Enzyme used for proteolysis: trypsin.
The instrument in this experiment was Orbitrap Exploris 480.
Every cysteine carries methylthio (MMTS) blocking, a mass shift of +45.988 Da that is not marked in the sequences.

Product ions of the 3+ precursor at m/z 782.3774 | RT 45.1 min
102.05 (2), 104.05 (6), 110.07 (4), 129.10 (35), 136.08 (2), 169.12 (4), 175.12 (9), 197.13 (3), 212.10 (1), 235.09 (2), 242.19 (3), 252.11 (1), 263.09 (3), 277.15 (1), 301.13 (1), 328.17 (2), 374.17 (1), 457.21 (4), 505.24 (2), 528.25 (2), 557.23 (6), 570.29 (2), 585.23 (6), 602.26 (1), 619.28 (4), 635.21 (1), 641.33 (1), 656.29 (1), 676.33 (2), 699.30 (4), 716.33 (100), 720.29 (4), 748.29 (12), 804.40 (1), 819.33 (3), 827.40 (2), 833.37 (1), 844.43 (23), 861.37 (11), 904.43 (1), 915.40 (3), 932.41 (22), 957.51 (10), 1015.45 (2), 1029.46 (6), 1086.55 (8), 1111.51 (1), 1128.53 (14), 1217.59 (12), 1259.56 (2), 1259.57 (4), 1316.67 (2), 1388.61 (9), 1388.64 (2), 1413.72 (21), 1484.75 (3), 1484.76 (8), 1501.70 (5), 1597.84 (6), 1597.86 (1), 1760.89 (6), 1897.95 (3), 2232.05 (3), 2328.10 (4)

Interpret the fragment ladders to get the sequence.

The precursor ion (m/z 782.3774, charge 3+) has a neutral mass of 2344.110 Da.

y fragments, read from the C-terminus, starting with one water and one proton (19.018):
y1 175.12: +156.10 = R
y ion 505.24: +330.12 = a gap of unknown composition
y ion 619.28: +114.04 = N
y ion 716.33: +97.05 = P
y ion 844.43: +128.10 = K
y ion 957.51: +113.08 = L/I
y ion 1086.55: +129.04 = E
y ion 1217.59: +131.04 = M
y ion 1316.67: +99.08 = V
y ion 1413.72: +97.05 = P
y ion 1484.76: +71.04 = A
y ion 1597.84: +113.08 = L/I
y ion 1760.89: +163.05 = Y
y ion 1897.95: +137.06 = H
y ion 2232.05: +334.10 = a gap of unknown composition
Interval from the last y ion to the full peptide (MH+): 113.07 = L/I

In the b series, reading runs from the N-terminus and begins at a proton (1.007):
b2 263.09: +262.08 = perhaps C(+45.99) + L/I, or D + F, or M + M (order unknown)
b ion 585.23: +322.14 = a gap of unknown composition
b ion 748.29: +163.06 = Y
b ion 861.37: +113.08 = L/I
b ion 932.41: +71.04 = A
b ion 1029.46: +97.05 = P
b ion 1128.53: +99.07 = V
b ion 1259.57: +131.04 = M
b ion 1388.61: +129.04 = E
b ion 1501.70: +113.09 = L/I

Across the two ladders, b 263.09 to the complement of y 2232.05: 149.02 = C(+45.99)
Across the two ladders, b 263.09 to the complement of y 1897.95: 185.08 = perhaps A + N, or G + Q (order unknown)

These steps get as far as LC<185.08>HYLAPVMELKPN<330.12>R, leaving the gaps open. Read L as L or I.

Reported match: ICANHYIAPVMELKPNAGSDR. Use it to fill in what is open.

Gap 185.08 -> AN (185.080)
Gap 330.12 -> AGSD (330.118)
Its calculated mass is 2344.113 Da, and the precursor gives 2344.110.

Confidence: 99%
What each peak is: 175.12 is y1, 505.24 is y5, 619.28 is y6, 716.33 is y7, 844.43 is y8, 957.51 is y9, 1086.55 is y10, 1217.59 is y11, 1316.67 is y12, 1413.72 is y13, 1484.76 is y14, 1597.84 is y15, 1760.89 is y16, 1897.95 is y17, 2232.05 is y20, 263.09 is b2, 585.23 is b5, 748.29 is b6, 861.37 is b7, 932.41 is b8, 1029.46 is b9, 1128.53 is b10, 1259.57 is b11, 1388.61 is b12, 1501.70 is b13, 602.26 is y6-NH3, 699.30 is y7-NH3, 827.40 is y8-NH3, 915.40 is b8-NH3, 1111.51 is b10-NH3, 235.09 is a2, 557.23 is a5, 720.29 is a6, 197.13 is internal PV, 212.10 is internal PN, 242.19 is internal LK, 252.11 is internal NH, 277.15 is internal YI, 301.13 is internal HY, 328.17 is internal PVM, 374.17 is internal MEL, 457.21 is internal PVME, 570.29 is internal PVMEL, 102.05 is immonium E, 104.05 is immonium M, 110.07 is immonium H, 136.08 is immonium Y